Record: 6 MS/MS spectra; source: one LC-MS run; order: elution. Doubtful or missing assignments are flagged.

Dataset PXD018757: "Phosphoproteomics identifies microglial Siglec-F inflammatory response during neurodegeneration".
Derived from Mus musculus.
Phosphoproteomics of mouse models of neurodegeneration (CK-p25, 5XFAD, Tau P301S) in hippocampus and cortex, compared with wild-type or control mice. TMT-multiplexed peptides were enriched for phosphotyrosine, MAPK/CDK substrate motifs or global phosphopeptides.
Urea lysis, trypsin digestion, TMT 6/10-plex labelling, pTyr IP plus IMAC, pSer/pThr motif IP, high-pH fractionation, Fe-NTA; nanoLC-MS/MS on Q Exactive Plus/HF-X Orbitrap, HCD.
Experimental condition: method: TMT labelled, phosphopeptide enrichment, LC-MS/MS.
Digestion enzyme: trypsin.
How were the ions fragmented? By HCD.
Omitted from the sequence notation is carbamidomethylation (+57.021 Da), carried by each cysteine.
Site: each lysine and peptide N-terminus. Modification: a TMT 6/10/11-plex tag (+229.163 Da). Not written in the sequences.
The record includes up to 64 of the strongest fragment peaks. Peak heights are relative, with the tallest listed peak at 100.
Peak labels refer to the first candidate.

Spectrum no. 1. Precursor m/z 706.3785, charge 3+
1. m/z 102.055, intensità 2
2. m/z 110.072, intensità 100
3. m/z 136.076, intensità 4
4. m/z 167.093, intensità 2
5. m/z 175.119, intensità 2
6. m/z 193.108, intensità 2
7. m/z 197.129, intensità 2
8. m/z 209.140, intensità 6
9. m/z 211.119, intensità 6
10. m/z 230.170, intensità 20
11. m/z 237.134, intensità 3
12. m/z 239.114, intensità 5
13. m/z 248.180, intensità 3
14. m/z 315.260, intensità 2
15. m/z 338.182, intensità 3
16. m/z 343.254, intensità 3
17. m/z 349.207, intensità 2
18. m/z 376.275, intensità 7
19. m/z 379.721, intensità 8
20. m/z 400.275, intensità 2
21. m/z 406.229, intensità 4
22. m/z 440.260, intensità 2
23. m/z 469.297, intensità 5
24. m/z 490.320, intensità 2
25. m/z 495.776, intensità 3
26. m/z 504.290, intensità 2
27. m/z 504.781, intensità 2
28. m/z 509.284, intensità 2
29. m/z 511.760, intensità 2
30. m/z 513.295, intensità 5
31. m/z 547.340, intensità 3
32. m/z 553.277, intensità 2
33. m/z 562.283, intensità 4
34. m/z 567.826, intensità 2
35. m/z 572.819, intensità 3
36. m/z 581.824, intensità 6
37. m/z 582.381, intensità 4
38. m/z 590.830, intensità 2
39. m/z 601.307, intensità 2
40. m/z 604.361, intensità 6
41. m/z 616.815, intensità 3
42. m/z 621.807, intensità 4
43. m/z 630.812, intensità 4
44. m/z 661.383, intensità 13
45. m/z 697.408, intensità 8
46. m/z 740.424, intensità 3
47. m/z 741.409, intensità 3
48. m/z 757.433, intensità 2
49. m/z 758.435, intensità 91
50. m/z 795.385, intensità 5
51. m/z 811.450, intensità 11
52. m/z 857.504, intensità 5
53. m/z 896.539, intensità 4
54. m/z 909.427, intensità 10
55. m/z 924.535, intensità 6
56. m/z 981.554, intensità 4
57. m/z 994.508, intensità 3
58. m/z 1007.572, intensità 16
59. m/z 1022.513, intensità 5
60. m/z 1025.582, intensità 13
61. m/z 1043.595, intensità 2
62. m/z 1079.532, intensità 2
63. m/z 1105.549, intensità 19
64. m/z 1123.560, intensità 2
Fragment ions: y1 +K = 376.275; y2 +N = 490.320; y3 +G = 547.340; y4 +G = 604.361; y5 +G = 661.383; y6 +P = 758.435; y6^2 = 379.721; y7 +V = 857.504; b1 +I = 343.254; b2 +G = 400.275; b5 +S(ph)LD = 795.385; b6 +N = 909.427; b7 +I = 1022.513; b8 +T = 1123.560; b9^2 +H = 630.812; y6-NH3 = 741.409; b3-H3PO4 = 469.297; b4-H3PO4 = 582.381; b5-H3PO4 = 697.408; b6-H3PO4 = 811.450; b7-H3PO4 = 924.535; b8-H3PO4 = 1025.582; b8-H2O = 1105.549; b9-H3PO4^2 = 581.824; b9-H2O^2 = 621.807; a1 = 315.260; internal VP = 197.129; internal HV-CO = 209.140; internal TH-CO = 211.119; internal HV = 237.134; internal TH = 239.114; internal THV = 338.182; immonium H = 110.072; whole tag = 230.170
Best candidate: IGS(ph)LDNITHVPGGGNK
Posterior probability: 99%

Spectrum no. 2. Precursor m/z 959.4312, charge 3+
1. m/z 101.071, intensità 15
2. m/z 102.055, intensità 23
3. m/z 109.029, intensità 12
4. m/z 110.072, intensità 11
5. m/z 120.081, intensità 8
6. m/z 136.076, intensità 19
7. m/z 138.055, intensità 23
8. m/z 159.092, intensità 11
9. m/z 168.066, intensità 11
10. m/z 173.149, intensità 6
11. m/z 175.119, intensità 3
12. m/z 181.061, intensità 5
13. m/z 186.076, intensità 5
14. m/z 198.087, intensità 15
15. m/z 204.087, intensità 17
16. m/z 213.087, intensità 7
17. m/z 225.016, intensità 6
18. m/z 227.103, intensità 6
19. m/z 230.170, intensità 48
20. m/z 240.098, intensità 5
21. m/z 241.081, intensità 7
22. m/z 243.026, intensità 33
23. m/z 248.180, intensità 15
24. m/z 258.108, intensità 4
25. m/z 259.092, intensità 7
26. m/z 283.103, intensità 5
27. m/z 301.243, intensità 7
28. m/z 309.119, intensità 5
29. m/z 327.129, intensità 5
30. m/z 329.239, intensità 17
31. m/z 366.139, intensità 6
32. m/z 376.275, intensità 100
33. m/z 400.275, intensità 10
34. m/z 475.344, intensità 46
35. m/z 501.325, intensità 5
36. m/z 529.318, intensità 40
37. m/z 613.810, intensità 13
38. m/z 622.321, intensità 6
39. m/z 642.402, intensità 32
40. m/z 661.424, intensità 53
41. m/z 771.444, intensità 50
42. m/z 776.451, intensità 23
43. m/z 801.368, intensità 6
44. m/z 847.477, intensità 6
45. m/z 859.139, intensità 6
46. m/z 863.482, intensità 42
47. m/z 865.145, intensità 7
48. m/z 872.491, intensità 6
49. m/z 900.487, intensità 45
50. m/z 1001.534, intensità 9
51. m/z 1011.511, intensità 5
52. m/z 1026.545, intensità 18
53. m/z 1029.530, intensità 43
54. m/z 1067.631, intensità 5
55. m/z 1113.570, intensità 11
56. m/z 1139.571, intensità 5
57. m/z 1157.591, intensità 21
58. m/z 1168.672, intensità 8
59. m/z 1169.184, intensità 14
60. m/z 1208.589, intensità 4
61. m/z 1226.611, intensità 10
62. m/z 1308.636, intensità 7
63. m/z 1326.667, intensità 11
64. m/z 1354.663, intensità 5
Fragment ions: y1 +K = 376.275; y2 +V = 475.344; y3 +W = 661.424; y4 +D = 776.451; y5 +S = 863.482; y6 +Y = 1026.545; y7 +S = 1113.570; b1 +V = 329.239; b2 +A = 400.275; b3 +E = 529.318; b4 +L = 642.402; b5 +E = 771.444; b6 +E = 900.487; b7 +E = 1029.530; b8 +Q = 1157.591; b7-H2O = 1011.511; b8-H2O = 1139.571; b9-H3PO4 = 1226.611; b10-H3PO4 = 1354.663; a1 = 301.243; a3 = 501.325; a6 = 872.491; a7 = 1001.534; internal EQ-H2O = 240.098; internal EE-H2O = 241.081; internal EQ = 258.108; internal EE = 259.092; immonium Q = 101.071; immonium E = 102.055; immonium Y = 136.076; immonium W = 159.092; whole tag = 230.170
Best candidate: VAELEEEQS(ph)QGS(ph)SSYSDWVK
Posterior probability: 45%
Runners-up: VAELEEEQS(ph)QGSS(ph)SYSDWVK, probability 45%; VAELEEEQS(ph)QGSSS(ph)YSDWVK, probability 5%
The fragments leave the site open.

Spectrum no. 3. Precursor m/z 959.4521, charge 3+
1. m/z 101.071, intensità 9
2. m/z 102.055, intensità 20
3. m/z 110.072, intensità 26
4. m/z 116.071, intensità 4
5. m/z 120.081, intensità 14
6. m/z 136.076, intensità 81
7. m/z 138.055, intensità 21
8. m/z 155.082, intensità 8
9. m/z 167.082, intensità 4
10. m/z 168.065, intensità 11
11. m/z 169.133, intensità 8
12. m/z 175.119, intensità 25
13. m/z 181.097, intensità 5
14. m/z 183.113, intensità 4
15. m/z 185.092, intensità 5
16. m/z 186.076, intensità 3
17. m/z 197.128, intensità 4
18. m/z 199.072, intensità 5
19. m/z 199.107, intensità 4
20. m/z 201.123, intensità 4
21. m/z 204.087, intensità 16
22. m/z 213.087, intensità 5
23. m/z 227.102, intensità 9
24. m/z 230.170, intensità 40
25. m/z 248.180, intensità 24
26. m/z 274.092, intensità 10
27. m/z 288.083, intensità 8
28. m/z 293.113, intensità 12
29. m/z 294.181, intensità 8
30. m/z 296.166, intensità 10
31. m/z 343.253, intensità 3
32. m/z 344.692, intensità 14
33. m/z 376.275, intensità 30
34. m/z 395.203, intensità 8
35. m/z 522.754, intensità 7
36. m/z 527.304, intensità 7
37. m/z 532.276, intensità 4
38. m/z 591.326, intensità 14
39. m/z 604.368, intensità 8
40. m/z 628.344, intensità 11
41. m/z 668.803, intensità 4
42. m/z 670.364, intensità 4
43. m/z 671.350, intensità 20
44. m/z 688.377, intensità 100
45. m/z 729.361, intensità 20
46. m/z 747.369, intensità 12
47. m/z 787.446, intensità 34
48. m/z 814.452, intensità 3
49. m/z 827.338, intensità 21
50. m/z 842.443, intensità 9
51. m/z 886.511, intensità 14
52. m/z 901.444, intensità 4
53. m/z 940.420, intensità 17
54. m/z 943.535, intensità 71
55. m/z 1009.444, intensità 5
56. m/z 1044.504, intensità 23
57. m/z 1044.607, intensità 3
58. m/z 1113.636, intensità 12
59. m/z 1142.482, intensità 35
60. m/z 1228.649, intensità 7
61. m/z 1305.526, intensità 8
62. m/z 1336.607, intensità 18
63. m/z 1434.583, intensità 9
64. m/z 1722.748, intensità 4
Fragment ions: y1 +R = 175.119; y3 +GY = 395.203; y5 +PV = 591.326; y5^2 = 296.166; y6 +P = 688.377; y6^2 = 344.692; y7 +V = 787.446; y8 +V = 886.511; y9 +G = 943.535; y11 +GI = 1113.636; b1 +I = 343.253; b5 = 827.338; b6 +I = 940.420; b8 +SD = 1142.482; b10 +YE = 1434.583; y6-NH3 = 671.350; b3-H3PO4 = 527.304; b5-H3PO4 = 729.361; b6-H3PO4 = 842.443; b7-H2O = 1009.444; b8-H3PO4 = 1044.504; b10-H3PO4 = 1336.607; b14-H3PO4 = 1722.748; internal VP-CO = 169.133; internal IS-H2O = 183.113; internal VP = 197.128; internal IS = 201.123; internal DDG = 288.083; internal YE = 293.113; internal VPP = 294.181; immonium E = 102.055; immonium Y = 136.076; whole tag = 230.170
Best candidate: IS(ph)DSDISDYEVDDGIGVVPPVGYR
Posterior probability: 80%
Runners-up: ISDS(ph)DISDYEVDDGIGVVPPVGYR, probability 20%
The fragments leave the site open.

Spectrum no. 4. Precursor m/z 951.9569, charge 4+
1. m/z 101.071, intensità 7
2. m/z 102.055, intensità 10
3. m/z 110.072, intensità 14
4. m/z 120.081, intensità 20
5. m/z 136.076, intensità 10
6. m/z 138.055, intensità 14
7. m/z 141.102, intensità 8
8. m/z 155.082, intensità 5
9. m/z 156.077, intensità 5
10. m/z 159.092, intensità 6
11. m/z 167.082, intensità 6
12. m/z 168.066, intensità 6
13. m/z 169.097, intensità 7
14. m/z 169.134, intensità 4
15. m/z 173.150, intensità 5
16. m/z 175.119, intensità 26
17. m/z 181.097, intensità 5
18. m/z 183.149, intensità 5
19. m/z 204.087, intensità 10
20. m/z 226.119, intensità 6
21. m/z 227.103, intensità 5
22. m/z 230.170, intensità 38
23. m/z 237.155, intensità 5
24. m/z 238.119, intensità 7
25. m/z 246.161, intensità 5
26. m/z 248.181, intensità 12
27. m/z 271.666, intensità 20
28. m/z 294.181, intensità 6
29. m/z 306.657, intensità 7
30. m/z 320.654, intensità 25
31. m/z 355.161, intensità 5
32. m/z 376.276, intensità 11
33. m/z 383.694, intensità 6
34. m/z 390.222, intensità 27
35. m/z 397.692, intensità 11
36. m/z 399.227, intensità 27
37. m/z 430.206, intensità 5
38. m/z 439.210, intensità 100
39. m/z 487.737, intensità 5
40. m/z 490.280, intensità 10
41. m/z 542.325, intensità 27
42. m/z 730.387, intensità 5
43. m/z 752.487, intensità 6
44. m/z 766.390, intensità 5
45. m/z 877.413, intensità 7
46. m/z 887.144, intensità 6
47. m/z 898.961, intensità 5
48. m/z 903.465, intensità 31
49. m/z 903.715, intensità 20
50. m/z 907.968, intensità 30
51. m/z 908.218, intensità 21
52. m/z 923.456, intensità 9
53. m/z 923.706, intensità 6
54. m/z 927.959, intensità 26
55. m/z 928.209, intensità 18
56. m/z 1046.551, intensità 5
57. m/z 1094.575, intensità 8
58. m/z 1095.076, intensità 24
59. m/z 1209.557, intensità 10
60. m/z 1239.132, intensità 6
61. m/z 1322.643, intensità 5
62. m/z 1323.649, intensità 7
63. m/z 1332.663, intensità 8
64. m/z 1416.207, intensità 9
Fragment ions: y1 +R = 175.119; y4 +ALM = 490.280; y6 +FE = 766.390; y10 = 1209.557; y11 +I = 1322.643; y16^2 = 1094.575; b2^2 +SR = 237.155; b3^2 +S(ph) = 320.654; b5^2 +PG = 397.692; b3-H3PO4 = 542.325; b3-H3PO4^2 = 271.666; b6-H3PO4 = 877.413; b6-H3PO4^2 = 439.210; b7-H3PO4^2 = 487.737; internal PAG = 226.119; internal PAGE = 355.161; immonium Q = 101.071; immonium E = 102.055; immonium F = 120.081; immonium W = 159.092; whole tag = 230.170; y11+i = 1323.649
Best candidate: SRS(ph)PGT(ph)PAGEGSGSPPKWQIGEQEFEALMR
Posterior probability: 80%
Runners-up: S(ph)RSPGT(ph)PAGEGSGSPPKWQIGEQEFEALMR, probability 5%
The fragments leave the site open.

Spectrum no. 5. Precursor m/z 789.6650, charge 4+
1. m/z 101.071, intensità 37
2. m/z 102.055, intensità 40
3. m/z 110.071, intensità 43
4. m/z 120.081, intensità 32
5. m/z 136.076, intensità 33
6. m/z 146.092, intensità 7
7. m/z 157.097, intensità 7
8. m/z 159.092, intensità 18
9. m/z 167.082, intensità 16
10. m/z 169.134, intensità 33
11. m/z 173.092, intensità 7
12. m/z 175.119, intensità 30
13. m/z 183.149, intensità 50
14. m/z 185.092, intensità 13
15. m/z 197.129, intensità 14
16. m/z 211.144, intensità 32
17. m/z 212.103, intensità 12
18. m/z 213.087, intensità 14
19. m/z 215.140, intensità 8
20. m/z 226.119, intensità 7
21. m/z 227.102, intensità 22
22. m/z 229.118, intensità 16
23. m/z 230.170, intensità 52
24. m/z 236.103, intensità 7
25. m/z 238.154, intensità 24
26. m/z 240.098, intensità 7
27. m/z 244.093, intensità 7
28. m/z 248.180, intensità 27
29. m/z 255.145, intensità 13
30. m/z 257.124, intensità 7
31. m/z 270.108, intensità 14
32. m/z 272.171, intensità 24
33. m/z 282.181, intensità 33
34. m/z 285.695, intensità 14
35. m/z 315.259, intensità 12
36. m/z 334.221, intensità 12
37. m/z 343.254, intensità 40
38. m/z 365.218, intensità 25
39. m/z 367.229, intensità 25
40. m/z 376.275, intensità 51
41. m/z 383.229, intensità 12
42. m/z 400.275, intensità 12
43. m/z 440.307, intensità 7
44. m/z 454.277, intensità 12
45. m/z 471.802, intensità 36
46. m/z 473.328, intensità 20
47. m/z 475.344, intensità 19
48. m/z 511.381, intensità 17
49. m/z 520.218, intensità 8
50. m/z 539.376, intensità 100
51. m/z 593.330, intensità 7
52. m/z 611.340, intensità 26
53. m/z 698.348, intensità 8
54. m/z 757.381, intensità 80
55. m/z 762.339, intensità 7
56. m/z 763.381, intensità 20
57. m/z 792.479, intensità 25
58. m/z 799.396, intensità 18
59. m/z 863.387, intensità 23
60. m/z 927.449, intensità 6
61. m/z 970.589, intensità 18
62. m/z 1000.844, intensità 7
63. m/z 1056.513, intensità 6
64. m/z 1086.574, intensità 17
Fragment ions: y1 +R = 175.119; y2 +P = 272.171; y6 = 762.339; y7 +T = 863.387; b1 +I = 343.254; b2 +P = 440.307; b3 +V = 539.376; b8 = 1086.574; y2-NH3 = 255.145; y4-CH4SO = 454.277; y6-CH4SO = 698.348; y7-CH4SO = 799.396; y8-CH4SO = 927.449; b6-H3PO4 = 792.479; a1 = 315.259; a3 = 511.381; internal PIA = 282.181; internal PIAT = 383.229; internal PIATID = 611.340; immonium Q = 101.071; immonium E = 102.055; whole tag = 230.170
Best candidate: IPVPSS(ph)PVPIATIDLVQQQTEDVM(ox)PR
Posterior probability: 55%
Runners-up: IPVPS(ph)SPVPIATIDLVQQQTEDVM(ox)PR, probability 35%
The fragments leave the site open.

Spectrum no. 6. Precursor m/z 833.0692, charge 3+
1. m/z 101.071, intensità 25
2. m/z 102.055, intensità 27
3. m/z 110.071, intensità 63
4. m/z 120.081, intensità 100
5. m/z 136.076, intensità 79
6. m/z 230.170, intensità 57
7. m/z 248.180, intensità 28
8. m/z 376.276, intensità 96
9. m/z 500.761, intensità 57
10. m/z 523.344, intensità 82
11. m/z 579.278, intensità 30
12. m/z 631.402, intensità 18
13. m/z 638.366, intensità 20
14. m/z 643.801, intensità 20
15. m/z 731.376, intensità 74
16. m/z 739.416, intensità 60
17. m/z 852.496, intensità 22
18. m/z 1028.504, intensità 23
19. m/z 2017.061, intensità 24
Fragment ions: y1 +K = 376.276; y2 +F = 523.344; y3 +D = 638.366; y4 +T = 739.416; y5 +L = 852.496; b5 = 731.376; b8-H3PO4 = 1028.504; immonium E = 102.055; immonium F = 120.081; whole tag = 230.170
Best candidate: EVSADVS(ph)EEENFLTDFK
Posterior probability: 90%